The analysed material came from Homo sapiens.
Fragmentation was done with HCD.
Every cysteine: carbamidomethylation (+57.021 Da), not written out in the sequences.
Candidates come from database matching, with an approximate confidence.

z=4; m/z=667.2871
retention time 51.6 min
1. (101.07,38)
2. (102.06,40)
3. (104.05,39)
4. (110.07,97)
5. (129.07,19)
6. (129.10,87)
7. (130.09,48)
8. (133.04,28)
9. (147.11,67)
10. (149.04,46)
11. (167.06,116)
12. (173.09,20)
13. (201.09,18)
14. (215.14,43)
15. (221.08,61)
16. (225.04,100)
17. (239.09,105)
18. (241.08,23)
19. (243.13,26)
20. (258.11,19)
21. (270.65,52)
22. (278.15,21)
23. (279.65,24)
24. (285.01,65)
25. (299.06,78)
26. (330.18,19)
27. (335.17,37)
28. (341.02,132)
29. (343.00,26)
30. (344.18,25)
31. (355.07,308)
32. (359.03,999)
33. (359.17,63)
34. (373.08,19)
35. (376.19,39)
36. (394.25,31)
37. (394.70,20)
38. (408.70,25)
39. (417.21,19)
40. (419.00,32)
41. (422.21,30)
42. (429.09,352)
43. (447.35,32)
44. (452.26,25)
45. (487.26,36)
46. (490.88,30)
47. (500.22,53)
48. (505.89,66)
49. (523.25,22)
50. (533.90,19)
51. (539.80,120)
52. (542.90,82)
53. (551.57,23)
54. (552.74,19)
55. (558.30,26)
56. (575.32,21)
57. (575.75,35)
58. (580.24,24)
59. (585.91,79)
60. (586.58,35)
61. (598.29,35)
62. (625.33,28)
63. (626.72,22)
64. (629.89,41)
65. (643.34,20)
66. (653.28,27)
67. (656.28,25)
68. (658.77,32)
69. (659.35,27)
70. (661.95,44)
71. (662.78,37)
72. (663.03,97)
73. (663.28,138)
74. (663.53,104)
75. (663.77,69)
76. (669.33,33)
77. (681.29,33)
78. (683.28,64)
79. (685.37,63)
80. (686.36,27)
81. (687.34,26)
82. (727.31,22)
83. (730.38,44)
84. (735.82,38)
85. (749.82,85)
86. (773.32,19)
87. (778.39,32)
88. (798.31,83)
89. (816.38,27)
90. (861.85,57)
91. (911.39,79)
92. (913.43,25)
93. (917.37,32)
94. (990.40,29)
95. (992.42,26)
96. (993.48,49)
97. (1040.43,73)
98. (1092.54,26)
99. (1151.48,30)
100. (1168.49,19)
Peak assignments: 147.11 y1; 278.15 y2; 335.17 y3; 422.21 y4; 523.25 y5; 683.28 y6; 798.31 y7; 911.39 y8; 1040.43 y9; 1168.49 y10; 653.28 y11 2+; 861.85 y14 2+; 990.40 y16 2+; 359.17 b3; 487.26 b4; 558.30 b5; 279.65 b5 2+; 687.34 b6; 344.18 b6 2+; 816.38 b7; 408.70 b7 2+; 552.74 b9 2+; 681.29 b11 2+; 749.82 b12 2+; 500.22 b12 3+; 542.90 b13 3+; 585.91 b14 3+; 992.42 b16 2+; 661.95 b16 3+; 129.10 y1-H2O; 130.09 y1-NH3; 1151.48 y10-NH3; 575.75 y10-H2O 2+; 773.32 y13-NH3 2+; 917.37 y15-NH3 2+; 270.65 b5-H2O 2+; 669.33 b6-H2O; 659.35 a6; 662.78 parent-H2O 4+; 663.03 parent-NH3 4+; 101.07 imm(Q); 102.06 imm(E); 104.05 imm(M); 110.07 imm(H); 133.04 imm(C(cam)); 663.28 parent-NH3 4+ iso1; 663.53 parent-NH3 4+ iso2
Putative peptide: RSDKAEEQCQEHQELDCTSGMK, probability 99%
Modifications: only the fixed ones
Monoisotopic mass: 2665.1167 Da
Neutral mass: 2665.119 Da